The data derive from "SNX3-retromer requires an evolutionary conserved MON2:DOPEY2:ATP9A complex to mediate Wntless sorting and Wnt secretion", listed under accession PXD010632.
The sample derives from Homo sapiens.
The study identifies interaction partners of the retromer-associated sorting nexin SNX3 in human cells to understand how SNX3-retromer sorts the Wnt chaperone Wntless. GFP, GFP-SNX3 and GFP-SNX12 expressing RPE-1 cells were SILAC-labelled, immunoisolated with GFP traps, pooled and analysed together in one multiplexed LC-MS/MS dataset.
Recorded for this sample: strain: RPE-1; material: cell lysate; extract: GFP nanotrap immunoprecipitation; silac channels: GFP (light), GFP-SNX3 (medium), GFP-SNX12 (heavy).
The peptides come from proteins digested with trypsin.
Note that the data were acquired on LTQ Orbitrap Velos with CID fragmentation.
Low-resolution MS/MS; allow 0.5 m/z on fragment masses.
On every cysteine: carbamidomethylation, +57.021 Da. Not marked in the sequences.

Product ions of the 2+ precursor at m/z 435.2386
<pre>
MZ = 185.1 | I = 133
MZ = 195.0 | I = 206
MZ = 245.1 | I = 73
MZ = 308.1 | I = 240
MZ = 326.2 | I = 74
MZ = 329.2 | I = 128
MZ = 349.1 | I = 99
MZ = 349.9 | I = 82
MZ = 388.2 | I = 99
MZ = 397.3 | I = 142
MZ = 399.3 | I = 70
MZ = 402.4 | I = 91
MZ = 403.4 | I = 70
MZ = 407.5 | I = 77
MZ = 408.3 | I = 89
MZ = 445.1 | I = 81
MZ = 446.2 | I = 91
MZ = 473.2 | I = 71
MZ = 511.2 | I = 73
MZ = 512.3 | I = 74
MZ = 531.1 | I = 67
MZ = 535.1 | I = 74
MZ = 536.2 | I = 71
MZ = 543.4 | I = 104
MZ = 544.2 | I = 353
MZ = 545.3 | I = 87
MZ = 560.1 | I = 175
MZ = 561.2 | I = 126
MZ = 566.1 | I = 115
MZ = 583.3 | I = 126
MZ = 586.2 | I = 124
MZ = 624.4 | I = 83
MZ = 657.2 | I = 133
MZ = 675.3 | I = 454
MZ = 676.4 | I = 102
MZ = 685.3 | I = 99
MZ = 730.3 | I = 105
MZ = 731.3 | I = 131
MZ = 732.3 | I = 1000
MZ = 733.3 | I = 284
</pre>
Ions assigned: 732.3 y6 | 675.3 y5 | 544.2 y4 | 733.3 y6 13C | 308.1 b3-H2O | 195.0 b2 | 397.3 y3 | 185.1 y1 | 586.2 b5 | 676.4 y5 13C | 685.3 b6 | 545.3 y4 13C | 326.2 b3 | 473.2 b4
Call: HGMFLVR(+10) - firm
Modified residues: a heavy SILAC label on R7 | Error: +1.1 ppm | Intensity explained: 57% | Cleavages seen: 6 of 6 | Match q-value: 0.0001 | Protein: Crk-like protein (CRKL, P46109) | Residues: 33-39 | Taxon: Homo sapiens | Order taken from the database: none